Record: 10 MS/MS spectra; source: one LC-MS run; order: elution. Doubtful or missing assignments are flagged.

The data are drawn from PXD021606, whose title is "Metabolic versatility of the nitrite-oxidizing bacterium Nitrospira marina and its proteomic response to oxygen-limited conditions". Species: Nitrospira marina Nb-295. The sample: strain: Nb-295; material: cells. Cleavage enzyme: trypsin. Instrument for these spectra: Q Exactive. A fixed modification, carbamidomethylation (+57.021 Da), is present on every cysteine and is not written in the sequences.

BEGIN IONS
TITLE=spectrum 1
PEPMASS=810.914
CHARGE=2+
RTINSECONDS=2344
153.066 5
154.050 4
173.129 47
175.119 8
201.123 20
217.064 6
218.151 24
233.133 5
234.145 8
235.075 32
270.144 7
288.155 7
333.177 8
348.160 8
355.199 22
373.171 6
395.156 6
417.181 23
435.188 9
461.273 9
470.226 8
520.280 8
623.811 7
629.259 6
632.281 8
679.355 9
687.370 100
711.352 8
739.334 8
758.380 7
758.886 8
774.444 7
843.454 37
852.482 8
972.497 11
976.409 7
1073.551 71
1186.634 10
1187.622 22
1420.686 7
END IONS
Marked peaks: y(2) (218.151) | y(3) (333.177) | y(4) (461.273) | y(6) (687.370) | y(8) (843.454) | y(9) (972.497) | y(10) (1073.551) | y(11) (1186.634) | y(2)-NH3 (201.123) | b(7)-H2O (758.380) | int(SM[Oxidation]-H2O) (217.064) | int(SM[Oxidation]) (235.075) | int(SM[Oxidation]I) (348.160) | int(PEK) (355.199) | int(EKD) (373.171) | int(PEKD) (470.226)
Ranking:
1) VVSM[Oxidation]ITEGVPEKDAK selected as M+2 (90%)

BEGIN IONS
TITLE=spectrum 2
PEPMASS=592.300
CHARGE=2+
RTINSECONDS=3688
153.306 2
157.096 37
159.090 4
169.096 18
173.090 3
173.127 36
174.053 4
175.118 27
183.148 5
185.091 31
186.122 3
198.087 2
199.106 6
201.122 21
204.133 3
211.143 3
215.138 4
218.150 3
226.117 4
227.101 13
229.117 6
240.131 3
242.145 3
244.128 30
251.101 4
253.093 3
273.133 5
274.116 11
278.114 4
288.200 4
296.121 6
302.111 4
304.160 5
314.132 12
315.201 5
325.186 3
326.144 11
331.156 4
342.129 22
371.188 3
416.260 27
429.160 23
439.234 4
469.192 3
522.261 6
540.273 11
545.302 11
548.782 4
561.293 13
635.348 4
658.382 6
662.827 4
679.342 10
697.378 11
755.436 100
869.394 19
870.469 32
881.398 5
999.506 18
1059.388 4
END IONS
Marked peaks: none
Ranking: unidentified

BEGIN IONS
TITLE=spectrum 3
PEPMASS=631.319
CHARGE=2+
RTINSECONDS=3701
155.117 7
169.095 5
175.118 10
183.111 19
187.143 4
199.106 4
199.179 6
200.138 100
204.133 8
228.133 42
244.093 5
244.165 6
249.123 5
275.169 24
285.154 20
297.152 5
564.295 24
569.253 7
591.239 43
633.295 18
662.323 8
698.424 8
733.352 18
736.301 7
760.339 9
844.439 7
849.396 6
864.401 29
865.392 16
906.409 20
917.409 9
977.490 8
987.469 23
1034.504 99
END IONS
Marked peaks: y(2) (204.133) | y(3) (275.169) | y(6) (662.323) | y(7) (733.352) | y(8) (864.401) | y(9) (977.490) | y(10) (1034.504) | b(2) (228.133) | b(3) (285.154) | b(9) (987.469) | a(2) (200.138)
Ranking:
1) NIGIMAHIDAGK, carrying a sodium ion in place of a proton (+21.982 Da) at an undetermined site (90%)

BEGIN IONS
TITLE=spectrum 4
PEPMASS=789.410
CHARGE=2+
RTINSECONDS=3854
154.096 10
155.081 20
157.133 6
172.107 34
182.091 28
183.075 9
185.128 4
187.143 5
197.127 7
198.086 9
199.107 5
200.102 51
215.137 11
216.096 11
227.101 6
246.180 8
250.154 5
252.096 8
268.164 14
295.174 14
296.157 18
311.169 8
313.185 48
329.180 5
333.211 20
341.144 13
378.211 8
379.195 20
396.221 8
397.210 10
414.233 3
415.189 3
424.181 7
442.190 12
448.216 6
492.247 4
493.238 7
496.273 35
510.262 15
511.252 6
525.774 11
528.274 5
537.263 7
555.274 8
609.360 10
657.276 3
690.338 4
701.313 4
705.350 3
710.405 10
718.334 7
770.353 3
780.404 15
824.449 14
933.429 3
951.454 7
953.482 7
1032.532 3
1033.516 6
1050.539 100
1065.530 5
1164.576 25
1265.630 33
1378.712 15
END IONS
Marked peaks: none
Ranking: unknown

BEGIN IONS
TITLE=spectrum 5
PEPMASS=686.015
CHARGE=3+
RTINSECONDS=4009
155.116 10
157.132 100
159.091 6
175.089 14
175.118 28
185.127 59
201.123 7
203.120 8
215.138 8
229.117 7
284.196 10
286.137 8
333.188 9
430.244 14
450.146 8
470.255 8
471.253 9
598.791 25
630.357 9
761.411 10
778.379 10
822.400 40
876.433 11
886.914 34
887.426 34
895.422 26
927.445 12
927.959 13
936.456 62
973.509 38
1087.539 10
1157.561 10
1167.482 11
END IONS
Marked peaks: y(2) (333.188) | y(3) (430.244) | y(14)++ (822.400) | y(15)++ (886.914) | y(16)++ (936.456) | b(2) (185.127) | b(3) (284.196) | b(5) (470.255) | y(16)-H2O++ (927.445) | y(16)-NH3++ (927.959) | a(2) (157.132) | int(VE-CO) (201.123) | int(VE) (229.117) | int(VEG) (286.137) | imm W (159.091)
Ranking:
1) AIVEGVDKTGFTKEEPWK, carrying a sodium ion in place of a proton (+21.982 Da) at an undetermined site (40%)

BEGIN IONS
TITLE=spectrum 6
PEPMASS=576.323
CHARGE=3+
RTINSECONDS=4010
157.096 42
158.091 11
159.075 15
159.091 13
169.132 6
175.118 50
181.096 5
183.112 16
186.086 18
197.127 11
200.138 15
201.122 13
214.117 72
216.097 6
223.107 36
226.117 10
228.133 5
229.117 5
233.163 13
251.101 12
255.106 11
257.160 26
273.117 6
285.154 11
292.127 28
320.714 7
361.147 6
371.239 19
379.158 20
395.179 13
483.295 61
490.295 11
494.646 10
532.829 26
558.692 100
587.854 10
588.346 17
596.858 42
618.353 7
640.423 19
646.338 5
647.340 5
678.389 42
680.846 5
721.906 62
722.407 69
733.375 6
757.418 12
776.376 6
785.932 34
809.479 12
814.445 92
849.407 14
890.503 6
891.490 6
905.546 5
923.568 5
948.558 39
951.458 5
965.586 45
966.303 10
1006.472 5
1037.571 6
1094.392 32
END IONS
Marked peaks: y(1) (175.118) | y(8) (965.586) | y(8)++ (483.295) | y(9)++ (532.829) | y(10)++ (596.858) | y(11)++ (678.389) | y(12)++ (721.906) | y(13)++ (757.418) | y(14)++ (785.932) | y(15)++ (814.445) | b(2) (157.096) | b(3) (214.117) | b(4) (285.154) | y(1)-NH3 (158.091) | y(8)-NH3 (948.558) | y(10)-H2O++ (587.854) | y(10)-NH3++ (588.346) | a(4) (257.160) | int(AS) (159.075) | int(VP-CO) (169.132) | int(GGA) (186.086) | int(VP) (197.127) | int(QV-CO) (200.138) | int(GAS) (216.097) | int(SY-CO) (223.107) | int(QV) (228.133) | int(SY) (251.101) | int(GGAS) (273.117) | int(YQ) (292.127) | int(SYQ-H2O) (361.147) | int(SYQ) (379.158) | y(12)++ 13C (722.407)
Ranking:
1) VGGASYQVPVE[Methyl]IR[Methyl]PAR (70%)
2) VGGASYQVPVEIR[Methyl]PAR[Methyl] (5%)
The fragments leave the site open.

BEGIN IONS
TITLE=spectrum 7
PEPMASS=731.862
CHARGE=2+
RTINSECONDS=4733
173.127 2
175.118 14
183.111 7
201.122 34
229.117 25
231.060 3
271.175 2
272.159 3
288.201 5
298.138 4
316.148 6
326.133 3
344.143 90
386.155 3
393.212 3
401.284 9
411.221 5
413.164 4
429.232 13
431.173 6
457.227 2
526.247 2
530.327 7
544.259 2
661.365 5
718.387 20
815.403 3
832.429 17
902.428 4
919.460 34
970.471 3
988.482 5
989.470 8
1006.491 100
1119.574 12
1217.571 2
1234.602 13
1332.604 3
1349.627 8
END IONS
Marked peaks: none
Ranking: not identified

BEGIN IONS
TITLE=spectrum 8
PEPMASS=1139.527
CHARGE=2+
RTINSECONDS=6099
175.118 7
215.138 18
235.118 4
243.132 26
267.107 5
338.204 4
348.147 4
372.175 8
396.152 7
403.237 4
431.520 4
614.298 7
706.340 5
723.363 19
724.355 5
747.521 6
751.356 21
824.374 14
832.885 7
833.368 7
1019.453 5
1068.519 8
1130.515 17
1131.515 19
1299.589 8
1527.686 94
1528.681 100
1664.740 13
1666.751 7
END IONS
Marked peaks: y(1) (175.118) | y(9) (1068.519) | y(11) (1299.589) | y(13) (1527.686) | y(14) (1664.740) | b(2) (243.132) | b(5) (614.298) | b(6) (751.356) | b(3)-H2O (338.204) | a(2) (215.138) | a(6) (723.363) | prec-H2O++ (1130.515) | int(HP) (235.118) | int(EH) (267.107) | int(LEE) (372.175) | int(EEH) (396.152) | y(13) 13C (1528.681)
Ranking:
1) EILEEHPMCAGCAMTLFIR (85%)

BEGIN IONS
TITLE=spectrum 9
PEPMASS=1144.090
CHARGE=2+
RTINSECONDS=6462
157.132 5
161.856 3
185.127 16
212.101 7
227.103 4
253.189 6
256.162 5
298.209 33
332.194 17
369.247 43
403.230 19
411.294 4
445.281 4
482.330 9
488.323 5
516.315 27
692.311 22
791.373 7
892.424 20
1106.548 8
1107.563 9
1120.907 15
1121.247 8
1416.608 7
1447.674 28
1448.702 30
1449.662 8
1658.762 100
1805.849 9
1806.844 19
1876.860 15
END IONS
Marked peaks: y(7) (692.311) | y(8) (791.373) | y(9) (892.424) | y(11) (1106.548) | y(14) (1447.674) | y(16) (1658.762) | y(17) (1805.849) | y(18) (1876.860) | b(2) (185.127) | b(3) (298.209) | b(4) (411.294) | b(5) (482.330) | a(2) (157.132) | int(PN) (212.101) | int(PE) (227.103) | int(IAF) (332.194) | int(AIIA) (369.247) | int(IIAF) (445.281) | y(17) 13C (1806.844)
Ranking:
1) LAIIAFPNPEDTITVGTAGCGR[Methyl] (35%)

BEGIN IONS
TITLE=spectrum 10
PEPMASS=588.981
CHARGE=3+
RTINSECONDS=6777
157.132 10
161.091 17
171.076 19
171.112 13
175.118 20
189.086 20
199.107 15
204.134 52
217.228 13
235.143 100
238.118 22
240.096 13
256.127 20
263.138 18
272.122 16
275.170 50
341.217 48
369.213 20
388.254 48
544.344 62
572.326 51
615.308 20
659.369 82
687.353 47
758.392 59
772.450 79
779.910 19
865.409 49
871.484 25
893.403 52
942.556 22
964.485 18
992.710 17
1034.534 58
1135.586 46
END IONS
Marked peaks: y(1) (175.118) | y(4) (572.326) | y(5) (687.353) | y(6) (758.392) | y(7) (871.484) | y(8) (1034.534) | y(9) (1135.586) | b(2) (263.138) | a(2) (235.143)
Ranking:
1) VYPIGVTYLADFIHR selected as M+1 (90%)